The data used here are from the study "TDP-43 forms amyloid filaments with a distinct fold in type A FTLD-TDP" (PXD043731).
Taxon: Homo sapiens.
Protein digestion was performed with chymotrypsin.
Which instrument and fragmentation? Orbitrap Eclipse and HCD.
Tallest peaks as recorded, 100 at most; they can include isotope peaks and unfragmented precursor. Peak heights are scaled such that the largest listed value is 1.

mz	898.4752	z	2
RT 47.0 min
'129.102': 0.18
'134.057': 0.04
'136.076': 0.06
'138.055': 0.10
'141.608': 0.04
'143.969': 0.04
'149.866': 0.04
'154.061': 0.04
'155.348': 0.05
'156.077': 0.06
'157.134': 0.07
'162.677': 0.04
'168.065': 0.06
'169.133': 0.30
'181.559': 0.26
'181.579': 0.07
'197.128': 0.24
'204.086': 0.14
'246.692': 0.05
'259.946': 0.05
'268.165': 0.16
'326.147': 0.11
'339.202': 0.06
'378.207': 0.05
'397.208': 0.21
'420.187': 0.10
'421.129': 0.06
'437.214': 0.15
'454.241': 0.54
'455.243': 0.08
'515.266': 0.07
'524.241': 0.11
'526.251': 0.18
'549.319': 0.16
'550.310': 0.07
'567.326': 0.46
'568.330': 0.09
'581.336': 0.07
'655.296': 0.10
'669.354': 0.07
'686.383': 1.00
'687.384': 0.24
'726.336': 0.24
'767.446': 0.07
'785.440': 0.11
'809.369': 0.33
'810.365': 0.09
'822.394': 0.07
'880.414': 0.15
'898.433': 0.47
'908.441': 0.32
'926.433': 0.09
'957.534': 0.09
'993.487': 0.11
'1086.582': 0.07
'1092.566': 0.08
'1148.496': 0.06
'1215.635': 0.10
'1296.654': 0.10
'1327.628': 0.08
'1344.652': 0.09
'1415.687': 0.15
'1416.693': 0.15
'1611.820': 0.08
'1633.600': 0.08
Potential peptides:
1. IAPVAEEEATVPNNKIT (0.99)
Modifications: none
Monoisotopic mass: 1794.9363 Da
Mass error: -0.3 ppm
Assignments: y6+ (686.383); PNNK internal (454.241); PNNKI internal (567.326); y6+ M+1 (687.384); PVAE internal (397.208); PVAEE internal (526.251); APV internal (268.165); y13+ (1415.687); y13+ M+1 (1416.693); y7+ (785.440); b10-H2O+ (993.487); PNN internal (326.147); y11+ (1215.635); PVAEEE internal (655.296); PNNKI internal M+1 (568.330); y9+ (957.534); y12+ (1344.652); b11-H2O+ (1092.566); y15+ (1611.820); y12-NH3+ (1327.628); PNNK internal M+1 (455.243); y10+ (1086.582); b6+ (581.336); y6-NH3+ (669.354); y7-H2O+ (767.446); a2+ (157.134); APVA internal (339.202)